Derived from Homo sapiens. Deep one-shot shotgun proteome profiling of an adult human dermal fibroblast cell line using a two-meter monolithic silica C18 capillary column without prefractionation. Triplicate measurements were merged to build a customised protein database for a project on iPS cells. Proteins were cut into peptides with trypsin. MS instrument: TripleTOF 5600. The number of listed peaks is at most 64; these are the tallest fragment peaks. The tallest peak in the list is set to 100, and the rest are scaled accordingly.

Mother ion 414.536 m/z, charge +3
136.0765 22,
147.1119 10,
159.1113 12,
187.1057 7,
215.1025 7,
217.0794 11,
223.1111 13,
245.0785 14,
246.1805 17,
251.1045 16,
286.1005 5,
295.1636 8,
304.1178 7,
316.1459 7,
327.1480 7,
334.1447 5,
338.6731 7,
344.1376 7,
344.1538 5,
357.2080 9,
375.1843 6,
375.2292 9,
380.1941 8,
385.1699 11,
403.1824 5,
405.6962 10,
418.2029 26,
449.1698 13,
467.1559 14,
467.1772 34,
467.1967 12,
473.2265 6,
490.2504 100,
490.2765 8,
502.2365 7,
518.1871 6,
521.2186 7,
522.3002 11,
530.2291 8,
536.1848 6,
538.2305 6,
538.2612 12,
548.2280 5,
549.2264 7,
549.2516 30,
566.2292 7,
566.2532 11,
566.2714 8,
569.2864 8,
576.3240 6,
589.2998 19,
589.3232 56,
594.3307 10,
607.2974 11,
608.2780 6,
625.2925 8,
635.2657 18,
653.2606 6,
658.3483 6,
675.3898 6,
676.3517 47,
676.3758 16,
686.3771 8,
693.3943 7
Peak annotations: 147.1119 [y1]; 246.1805 [y2]; 375.2292 [y3]; 490.2504 [y4]; 589.3232 [y5]; 295.1636 [y5^2+]; 676.3517 [y6]; 338.6731 [y6^2+]; 251.1045 [b2]; 467.1772 [b4]; 566.2532 [b5]; 357.2080 [y3-H2O]; 473.2265 [y4-NH3]; 658.3483 [y6-H2O]; 334.1447 [b3-H2O]; 449.1698 [b4-H2O]; 548.2280 [b5-H2O]; 635.2657 [b6-H2O]; 223.1111 [a2]; 215.1025 [internal-DV]; 245.0785 [internal-DE]; 403.1824 [internal-STDV]; 136.0765 [imm. Y]
Leading candidate: YSTDVSVDEVK, probability 90%
PTMs: none | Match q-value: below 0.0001 | Observed mass: 1240.586 Da